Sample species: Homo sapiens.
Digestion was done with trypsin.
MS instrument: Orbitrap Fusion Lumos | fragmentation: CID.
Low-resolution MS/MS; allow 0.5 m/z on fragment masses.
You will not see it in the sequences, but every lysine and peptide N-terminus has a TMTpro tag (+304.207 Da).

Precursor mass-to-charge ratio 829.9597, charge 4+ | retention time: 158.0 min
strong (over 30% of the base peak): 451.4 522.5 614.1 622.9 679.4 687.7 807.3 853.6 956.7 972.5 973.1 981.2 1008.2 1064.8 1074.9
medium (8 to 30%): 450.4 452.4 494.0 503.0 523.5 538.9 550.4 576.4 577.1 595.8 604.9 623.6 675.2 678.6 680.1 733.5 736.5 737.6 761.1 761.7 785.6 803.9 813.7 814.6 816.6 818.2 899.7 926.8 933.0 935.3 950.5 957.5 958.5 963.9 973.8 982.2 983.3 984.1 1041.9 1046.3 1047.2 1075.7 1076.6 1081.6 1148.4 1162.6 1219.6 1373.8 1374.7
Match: LDSLTTSFGFPVGAATLVDEVGVDVAK (90%)
Precursor error: -0.1 ppm; Intensity explained: 27%; Bond coverage: 9 of 26; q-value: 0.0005; From protein: Trifunctional enzyme subunit alpha, mitochondrial (HADHA, P40939); Observed mass: 3315.810 Da; Residues whose order the peaks leave open: L1-L4, T5-S7, P11-V18, D19-V23, D24-V25
Ion assignments: 451.4 = y1; 1074.9 = y19²⁺; 522.5 = y2; 972.5 = y17²⁺; 452.4 = y1+i; 1046.3 = y18²⁺; 816.6 = b5-H2O; 983.3 = b17-H2O²⁺; 736.5 = y4; 1373.8 = b10; 1041.9 = b18²⁺; 733.5 = b4; 1374.7 = b10+i; 1148.4 = y20²⁺; 523.5 = y2+i